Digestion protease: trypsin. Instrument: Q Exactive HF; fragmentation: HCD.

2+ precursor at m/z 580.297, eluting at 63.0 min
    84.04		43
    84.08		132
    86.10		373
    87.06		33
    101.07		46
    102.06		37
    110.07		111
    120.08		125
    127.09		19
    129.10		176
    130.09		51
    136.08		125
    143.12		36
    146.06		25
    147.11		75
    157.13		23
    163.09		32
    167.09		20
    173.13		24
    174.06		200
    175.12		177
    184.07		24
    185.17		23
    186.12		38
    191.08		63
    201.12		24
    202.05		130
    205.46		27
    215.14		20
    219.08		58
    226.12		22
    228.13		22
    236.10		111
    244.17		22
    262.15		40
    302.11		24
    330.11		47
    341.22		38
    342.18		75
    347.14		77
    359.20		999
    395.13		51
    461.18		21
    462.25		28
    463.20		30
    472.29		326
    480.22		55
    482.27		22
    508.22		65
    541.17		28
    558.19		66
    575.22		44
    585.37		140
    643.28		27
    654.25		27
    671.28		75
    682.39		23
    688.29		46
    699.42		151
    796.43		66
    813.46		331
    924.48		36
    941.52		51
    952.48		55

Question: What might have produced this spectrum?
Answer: W[+31.9898]QNNLLPSR, probability 90%

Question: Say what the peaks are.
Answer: 175.12 y1+, 262.15 y2+, 359.20 y3+, 472.29 y4+, 585.37 y5+, 699.42 y6+, 813.46 y7+, 941.52 y8+, 347.14 b2+, 461.18 b3+, 575.22 b4+, 342.18 y3-NH3+, 228.13 y4-NH3++, 682.39 y6-NH3+, 796.43 y7-NH3+, 924.48 y8-NH3+, 462.25 y8-H2O++, 330.11 b2-NH3+, 558.19 b4-NH3+, 671.28 b5-NH3+, 191.08 a1+, 341.22 int(NLL), 84.04 imm. Q-NH3, 86.10 imm. L/I, 87.06 imm. N, 101.07 imm. Q

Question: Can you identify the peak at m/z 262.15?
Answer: Peak at m/z 262.15, assigned y2+: the last 2 residues (SR), charge 1+.

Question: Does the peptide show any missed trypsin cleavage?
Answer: There are none.

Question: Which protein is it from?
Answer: Small ribosomal subunit protein uS8 (RPS15A, P62244), residues 89 to 97.

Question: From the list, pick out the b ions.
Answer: b2, b3 and b4.